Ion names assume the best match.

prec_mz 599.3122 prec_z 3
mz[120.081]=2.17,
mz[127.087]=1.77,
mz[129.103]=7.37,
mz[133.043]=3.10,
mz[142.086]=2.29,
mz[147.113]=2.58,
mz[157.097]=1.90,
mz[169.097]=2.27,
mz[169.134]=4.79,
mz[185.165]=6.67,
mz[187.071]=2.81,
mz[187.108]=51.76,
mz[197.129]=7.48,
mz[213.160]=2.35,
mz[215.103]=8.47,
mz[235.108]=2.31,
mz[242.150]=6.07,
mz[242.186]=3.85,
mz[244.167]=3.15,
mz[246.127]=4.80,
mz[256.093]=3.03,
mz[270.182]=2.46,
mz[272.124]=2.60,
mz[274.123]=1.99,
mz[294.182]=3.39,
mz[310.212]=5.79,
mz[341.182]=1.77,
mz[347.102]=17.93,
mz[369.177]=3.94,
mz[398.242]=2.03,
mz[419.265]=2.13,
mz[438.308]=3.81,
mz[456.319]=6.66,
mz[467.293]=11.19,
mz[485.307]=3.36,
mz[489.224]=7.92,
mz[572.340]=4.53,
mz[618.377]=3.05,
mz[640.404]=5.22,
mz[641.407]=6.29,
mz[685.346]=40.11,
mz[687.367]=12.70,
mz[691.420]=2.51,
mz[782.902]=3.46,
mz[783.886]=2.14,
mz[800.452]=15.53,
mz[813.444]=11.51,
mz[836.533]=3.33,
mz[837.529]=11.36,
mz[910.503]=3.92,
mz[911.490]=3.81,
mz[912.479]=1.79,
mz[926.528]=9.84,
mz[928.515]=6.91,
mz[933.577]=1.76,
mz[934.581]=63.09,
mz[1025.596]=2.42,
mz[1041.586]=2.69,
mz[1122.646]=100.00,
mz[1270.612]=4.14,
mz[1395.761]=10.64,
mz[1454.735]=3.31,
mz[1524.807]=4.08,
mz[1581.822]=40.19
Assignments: 129.103 [internal-VG-CO], 133.043 [imm C(cam)], 157.097 [internal-VG], 169.134 [internal-PV-CO], 185.165 [internal-VL-CO], 187.071 [internal-GE], 187.108 [a2], 197.129 [internal-PV], 213.160 [internal-VL], 215.103 [b2], 242.186 [internal-LK], 246.127 [internal-C[Carbamidomethyl]I-CO], 272.124 [b3], 274.123 [internal-C[Carbamidomethyl]I], 294.182 [internal-PVP], 310.212 [internal-IPV], 347.102 [internal-GEC[Carbamidomethyl]], 438.308 [internal-PVLK], 489.224 [y4], 685.346 [y6], 782.902 [y14-NH3^2], 813.444 [y7], 926.528 [y8], 1025.596 [y9], 1122.646 [y10], 1395.761 [y12], 1524.807 [y13], 1581.822 [y14]
First choice: DVGEC[Carbamidomethyl]IPVLKPVPGC[Carbamidomethyl]R - confident
Elemental formula: C77H130N22O23S2
Precursor error: +1.5 ppm
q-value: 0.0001
Observed mass: 1794.915 Da
Stretches of unproven order: D1-V2, C5-I6, P11-V12, P13-R16

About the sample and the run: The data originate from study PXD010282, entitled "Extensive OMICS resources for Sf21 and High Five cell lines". The study's record names Spodoptera frugiperda and Trichoplusia ni. Conditions of this sample: strain: High Five; material: cells; extract: tryptic peptides, high pH reversed-phase prefractionated; method: MaxQuant Andromeda peak list, HCD FTMS. Proteolysis: trypsin. These are deconvoluted peaks, so an ion of higher charge, the precursor included, can appear at its 1+ m/z.